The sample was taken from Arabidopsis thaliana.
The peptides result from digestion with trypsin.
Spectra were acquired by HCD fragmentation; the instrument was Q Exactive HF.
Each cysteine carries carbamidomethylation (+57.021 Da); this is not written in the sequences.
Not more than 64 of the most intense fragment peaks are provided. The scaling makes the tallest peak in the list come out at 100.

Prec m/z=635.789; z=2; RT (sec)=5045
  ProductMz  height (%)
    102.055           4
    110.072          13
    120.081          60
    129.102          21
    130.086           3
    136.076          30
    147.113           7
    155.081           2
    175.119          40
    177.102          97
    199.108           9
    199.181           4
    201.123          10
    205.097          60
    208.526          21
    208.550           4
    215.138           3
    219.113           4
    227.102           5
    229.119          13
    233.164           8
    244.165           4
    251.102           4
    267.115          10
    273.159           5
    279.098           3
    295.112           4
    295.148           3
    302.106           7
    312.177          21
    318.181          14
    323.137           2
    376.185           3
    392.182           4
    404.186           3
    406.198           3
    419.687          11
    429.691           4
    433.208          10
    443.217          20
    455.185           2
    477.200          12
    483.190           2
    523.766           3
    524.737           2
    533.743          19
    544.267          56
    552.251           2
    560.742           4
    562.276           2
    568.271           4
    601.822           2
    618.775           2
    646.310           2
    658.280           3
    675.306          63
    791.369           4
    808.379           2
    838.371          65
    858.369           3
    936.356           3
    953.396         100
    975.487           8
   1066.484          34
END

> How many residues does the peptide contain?
Its length is 10 residues.

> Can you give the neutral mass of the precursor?
First m/z − 1.00728, then × 2: 1269.563 Da.

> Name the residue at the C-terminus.
Arginine, i.e. R.

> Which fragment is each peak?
{"y1 +R": 175.12, "y2 +H": 312.18, "y3 +M": 443.22, "y4 +T": 544.27, "y5 +M": 675.31, "y6 +Y": 838.37, "y6^2": 419.69, "y7 +D": 953.40, "y7^2": 477.20, "y8 +L": 1066.48, "y8^2": 533.74, "b2 +GF": 205.10, "b3 +L": 318.18, "b4 +D": 433.21, "y2-NH3": 295.15, "y5-NH3": 658.28, "y8-H2O^2": 524.74, "a2": 177.10, "int LD-CO": 201.12, "int LD": 229.12, "int DY-CO": 251.10, "int YM-CO": 267.12, "int DY": 279.10, "int YM": 295.11, "int FLD": 376.19, "int LDY": 392.18, "Imm-H": 110.07, "Imm-F": 120.08, "Imm-Y": 136.08}

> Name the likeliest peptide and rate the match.
GFLDYMTMHR 99%

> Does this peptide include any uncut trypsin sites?
None.